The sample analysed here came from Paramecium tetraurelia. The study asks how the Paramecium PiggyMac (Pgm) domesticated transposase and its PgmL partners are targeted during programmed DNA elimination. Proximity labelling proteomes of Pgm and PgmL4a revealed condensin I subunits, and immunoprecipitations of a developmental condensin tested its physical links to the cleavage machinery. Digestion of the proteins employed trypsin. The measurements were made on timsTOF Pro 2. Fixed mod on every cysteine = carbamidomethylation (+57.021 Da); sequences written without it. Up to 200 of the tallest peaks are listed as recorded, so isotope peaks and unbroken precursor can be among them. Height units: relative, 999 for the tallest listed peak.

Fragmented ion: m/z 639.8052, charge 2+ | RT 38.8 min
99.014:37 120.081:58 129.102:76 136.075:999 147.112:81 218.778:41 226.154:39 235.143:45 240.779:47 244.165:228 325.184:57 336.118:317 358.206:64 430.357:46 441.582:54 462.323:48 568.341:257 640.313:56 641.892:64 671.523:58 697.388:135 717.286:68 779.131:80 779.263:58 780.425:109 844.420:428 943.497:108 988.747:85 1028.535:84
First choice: DGYVM(+15.99)EPLNPK (firm, 99%)
PTMs: oxidation on M5
Chemical formula: C56H87N13O19S
Calculated mass: 1277.5962 Da
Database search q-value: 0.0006
Order not shown by the fragments: D1-Y3, P7-L8
Assigned peaks: 147.11 y1, 244.17 y2, 358.21 y3, 568.34 y5, 697.39 y6, 844.42 y7, 943.50 y8, 336.12 b3, 129.10 y1-H2O, 226.15 y2-H2O, 780.43 y7-CH4SO, 325.18 int. PLN, 136.08 imm. Y